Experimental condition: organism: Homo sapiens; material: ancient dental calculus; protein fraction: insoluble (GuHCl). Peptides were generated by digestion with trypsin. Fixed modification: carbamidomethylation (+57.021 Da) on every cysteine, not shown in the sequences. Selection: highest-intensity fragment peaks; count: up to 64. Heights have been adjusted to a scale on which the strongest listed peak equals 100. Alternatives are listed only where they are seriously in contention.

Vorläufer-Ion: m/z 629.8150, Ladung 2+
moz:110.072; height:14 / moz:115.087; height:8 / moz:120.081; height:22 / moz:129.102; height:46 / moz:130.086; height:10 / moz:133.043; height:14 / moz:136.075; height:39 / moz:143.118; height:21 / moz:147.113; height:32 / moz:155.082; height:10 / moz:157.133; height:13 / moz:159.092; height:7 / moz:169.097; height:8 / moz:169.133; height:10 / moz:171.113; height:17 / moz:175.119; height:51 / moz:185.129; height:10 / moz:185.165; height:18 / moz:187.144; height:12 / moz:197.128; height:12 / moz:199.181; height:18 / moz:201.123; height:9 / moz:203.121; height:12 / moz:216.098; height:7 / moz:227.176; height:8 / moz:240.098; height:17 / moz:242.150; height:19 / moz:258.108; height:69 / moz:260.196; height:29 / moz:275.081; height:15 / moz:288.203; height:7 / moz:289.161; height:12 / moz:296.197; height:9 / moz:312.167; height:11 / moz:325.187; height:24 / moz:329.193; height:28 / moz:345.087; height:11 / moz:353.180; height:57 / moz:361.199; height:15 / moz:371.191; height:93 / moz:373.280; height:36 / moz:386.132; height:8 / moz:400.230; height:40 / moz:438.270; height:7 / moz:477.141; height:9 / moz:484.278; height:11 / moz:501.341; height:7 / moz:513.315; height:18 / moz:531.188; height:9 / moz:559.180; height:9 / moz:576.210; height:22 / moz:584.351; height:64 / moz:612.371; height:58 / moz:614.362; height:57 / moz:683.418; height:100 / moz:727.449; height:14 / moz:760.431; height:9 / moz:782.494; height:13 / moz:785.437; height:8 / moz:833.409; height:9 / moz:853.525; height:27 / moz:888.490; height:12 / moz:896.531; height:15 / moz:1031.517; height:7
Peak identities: y1 +R (175.119), y3 +PG (329.193), y4 +A (400.230), y5 +L (513.315), y6 +A (584.351), y7 +V (683.418), y8 +V (782.494), y9 +N (896.531), b4 (477.141), b5 +V (576.210), y3-NH3 (312.167), b3-H2O (345.087), b5-NH3 (559.180), imm(C(cam)) (133.043)
Top candidate: DSCNVVALAPGR, probability 99%
PTMs: only the fixed ones
Chemical formula: C51H87N17O18S
Mass error: +1.5 ppm
Intensity explained: 29%
Backbone bonds with an ion: 8 of 11
Precursor neutral mass: 1257.615 Da
Order not fixed by the main ion series: D1-C3, P10-G11